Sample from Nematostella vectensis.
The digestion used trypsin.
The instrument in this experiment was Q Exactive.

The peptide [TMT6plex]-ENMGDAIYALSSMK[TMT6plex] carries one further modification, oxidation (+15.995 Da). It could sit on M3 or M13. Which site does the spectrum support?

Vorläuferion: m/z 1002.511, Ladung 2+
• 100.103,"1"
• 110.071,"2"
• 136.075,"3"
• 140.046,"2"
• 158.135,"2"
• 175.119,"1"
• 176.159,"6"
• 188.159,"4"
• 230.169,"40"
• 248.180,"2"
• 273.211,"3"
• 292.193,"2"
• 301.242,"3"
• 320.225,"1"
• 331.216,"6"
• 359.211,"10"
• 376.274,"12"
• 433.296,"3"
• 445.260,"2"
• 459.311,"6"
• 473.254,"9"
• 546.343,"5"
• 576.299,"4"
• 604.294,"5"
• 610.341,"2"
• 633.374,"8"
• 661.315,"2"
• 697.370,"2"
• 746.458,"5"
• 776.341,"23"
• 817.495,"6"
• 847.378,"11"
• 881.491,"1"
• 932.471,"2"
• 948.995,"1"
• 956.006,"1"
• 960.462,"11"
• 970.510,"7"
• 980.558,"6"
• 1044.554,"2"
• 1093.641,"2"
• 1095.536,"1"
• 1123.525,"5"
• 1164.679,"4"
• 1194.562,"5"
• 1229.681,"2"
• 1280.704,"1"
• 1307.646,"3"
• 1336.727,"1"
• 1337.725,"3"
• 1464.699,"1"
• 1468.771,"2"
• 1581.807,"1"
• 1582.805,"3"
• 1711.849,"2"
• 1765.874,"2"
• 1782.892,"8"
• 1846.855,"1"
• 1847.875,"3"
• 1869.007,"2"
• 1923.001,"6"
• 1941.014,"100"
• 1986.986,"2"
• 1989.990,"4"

With the modification at M13, the peptide reads [TMT6plex]-ENMGDAIYALSSM[Oxidation]K[TMT6plex]. Take b5 at 776.341, b6 at 847.378 and b7 at 960.462: this evidence fits M13 and not M3.

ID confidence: 0.99
Labelled peaks: 230.169 is intact tag, 776.341 is b5, 376.274 is y1, 960.462 is b7, 847.378 is b6, 359.211 is b1, 473.254 is b2, 633.374 is y4-CH4SO, 970.510 is prec-CH4SO++, 980.558 is y7-CH4SO, 459.311 is y2-CH4SO, 331.216 is a1, 817.495 is y6-CH4SO, 1194.562 is b9, 1123.525 is b8, 546.343 is y3-CH4SO, 604.294 is b3, 746.458 is y5-CH4SO, 576.299 is a3, 1164.679 is y9-CH4SO, 136.075 is imm. Y, 1307.646 is b10, 445.260 is a2, 1093.641 is y8-CH4SO, 661.315 is b4, 697.370 is y4, 932.471 is a7, 1044.554 is y7, 610.341 is y3, 1095.536 is a8, 1336.727 is y11-CH4SO, 1581.807 is y13-CH4SO, 881.491 is y6